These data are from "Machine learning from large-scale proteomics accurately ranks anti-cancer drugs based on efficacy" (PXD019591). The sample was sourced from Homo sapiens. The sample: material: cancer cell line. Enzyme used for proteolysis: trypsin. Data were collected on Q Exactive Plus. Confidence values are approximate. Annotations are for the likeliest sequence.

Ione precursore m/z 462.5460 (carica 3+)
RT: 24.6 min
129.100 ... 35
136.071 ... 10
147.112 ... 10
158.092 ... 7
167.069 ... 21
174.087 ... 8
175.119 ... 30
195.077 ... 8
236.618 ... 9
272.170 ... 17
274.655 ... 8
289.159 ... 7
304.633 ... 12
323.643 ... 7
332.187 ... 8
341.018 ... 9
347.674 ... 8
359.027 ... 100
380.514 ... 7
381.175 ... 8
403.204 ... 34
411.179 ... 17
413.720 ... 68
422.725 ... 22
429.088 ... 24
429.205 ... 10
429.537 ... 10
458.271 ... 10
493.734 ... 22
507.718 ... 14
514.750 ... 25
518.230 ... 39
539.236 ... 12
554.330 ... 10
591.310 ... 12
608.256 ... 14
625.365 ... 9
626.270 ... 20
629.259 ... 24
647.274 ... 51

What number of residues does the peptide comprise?
11 amino acid residues.

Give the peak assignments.
175.119 (y1); 289.159 (y2); 403.204 (y3); 518.230 (y4); 647.274 (y5); 411.179 (b3); 539.236 (b4); 626.270 (b5); 158.092 (y1-NH3); 629.259 (y5-H2O); 608.256 (b5-H2O); 304.633 (b5-H2O++)

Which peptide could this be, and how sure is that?
C[Carbamidomethyl]IHQSLEDNNR (confident, 99%)

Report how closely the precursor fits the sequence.
The mass error is +0.6 ppm, as the calculated m/z is 462.5457.